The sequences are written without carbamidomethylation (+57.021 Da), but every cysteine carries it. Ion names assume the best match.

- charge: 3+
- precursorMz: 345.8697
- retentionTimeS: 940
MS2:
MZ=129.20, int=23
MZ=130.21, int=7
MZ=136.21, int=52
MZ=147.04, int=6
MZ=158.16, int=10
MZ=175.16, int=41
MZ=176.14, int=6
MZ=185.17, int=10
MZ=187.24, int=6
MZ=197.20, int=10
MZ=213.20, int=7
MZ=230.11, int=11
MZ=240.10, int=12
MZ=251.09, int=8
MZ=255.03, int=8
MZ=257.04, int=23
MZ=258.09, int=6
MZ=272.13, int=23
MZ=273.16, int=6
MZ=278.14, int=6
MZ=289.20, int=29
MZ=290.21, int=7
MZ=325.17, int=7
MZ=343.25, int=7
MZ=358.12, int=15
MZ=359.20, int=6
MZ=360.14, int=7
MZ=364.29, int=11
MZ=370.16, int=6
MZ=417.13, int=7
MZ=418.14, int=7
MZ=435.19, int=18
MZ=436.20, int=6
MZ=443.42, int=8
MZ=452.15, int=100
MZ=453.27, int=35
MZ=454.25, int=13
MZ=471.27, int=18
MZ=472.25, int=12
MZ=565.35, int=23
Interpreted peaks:
* 175.16 = y1
* 289.20 = y2
* 452.15 = y3
* 565.35 = y4
* 257.04 = b2
* 129.20 = b2^2
* 358.12 = b3
* 471.27 = b4
* 158.16 = y1-NH3
* 272.13 = y2-NH3
* 435.19 = y3-NH3
* 240.10 = b2-NH3
* 136.21 = immonium Y
* 436.20 = y3-NH3 iso1
* 453.27 = y3 iso1
Likeliest peptide: KQTLIYNR
ID confidence: 0.99
Matched intensity: 69% | From protein: ATP synthase gamma chain (atpG, A9W2R2) | Organism: Methylorubrum extorquens | Measured neutral mass: 1034.587 Da | Residues whose order the peaks leave open: K1-Q2

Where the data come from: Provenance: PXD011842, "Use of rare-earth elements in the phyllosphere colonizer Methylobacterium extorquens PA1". Material from Methylorubrum extorquens PA1 was analysed. Recorded for this sample: strain: PA1; material: bacterial cells. Protease used: trypsin. Instrument: Orbitrap Fusion (fragmentation by HCD). MS2 resolution: low (0.5 m/z tolerance).